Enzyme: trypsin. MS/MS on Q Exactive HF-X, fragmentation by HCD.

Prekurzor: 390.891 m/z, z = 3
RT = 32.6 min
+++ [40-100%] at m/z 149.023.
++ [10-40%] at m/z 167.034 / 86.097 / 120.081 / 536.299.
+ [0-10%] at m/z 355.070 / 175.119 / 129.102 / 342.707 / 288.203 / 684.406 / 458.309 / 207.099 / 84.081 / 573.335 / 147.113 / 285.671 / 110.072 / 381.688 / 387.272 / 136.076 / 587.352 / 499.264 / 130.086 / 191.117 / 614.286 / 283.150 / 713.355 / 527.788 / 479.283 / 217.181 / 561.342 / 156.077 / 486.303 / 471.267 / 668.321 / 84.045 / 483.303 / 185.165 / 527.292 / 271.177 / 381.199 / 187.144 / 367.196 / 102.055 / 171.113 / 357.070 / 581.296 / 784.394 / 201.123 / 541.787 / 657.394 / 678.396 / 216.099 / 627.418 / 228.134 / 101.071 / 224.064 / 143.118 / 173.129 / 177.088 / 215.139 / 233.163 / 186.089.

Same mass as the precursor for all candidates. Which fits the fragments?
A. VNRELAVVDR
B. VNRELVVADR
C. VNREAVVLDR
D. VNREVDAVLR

D fits best. Matched b and y fragment ions: 4 for A, 4 for B, 4 for C and 9 for D.

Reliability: 99%
Ions assigned: 84.045 = immonium E-18 | 86.097 = immonium L/I | 102.055 = immonium E | 175.119 = y(1) | 271.177 = y(2)-17 | 288.203 = y(2) | 387.272 = y(3) | 458.309 = y(4) | 471.267 = a(4) | 499.264 = b(4) | 527.292 = y(9)-18^2+ | 527.788 = y(9)-17^2+ | 536.299 = y(9)^2+ | 573.335 = y(5) | 713.355 = b(6) | 784.394 = b(7)